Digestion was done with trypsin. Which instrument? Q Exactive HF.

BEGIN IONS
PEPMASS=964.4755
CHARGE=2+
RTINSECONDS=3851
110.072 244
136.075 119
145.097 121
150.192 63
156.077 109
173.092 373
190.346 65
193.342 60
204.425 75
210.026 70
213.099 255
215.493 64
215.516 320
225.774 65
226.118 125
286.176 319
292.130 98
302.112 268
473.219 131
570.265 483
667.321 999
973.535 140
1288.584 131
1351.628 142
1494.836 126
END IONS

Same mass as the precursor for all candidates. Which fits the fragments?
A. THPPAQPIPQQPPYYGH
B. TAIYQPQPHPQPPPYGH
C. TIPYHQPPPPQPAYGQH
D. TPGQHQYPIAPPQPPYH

B
Matched b and y ions: 2 for A, 7 for B, 1 for C and 1 for D.

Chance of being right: 0.99
Annotated peaks: y6 (667.321) | y5 (570.265) | b2 (173.092) | b3 (286.176) | y2 (213.099) | H immonium (110.072) | y4 (473.219) | internal QP (226.118) | a2 (145.097) | Y immonium (136.075) | y1 (156.077) | internal YQ (292.130)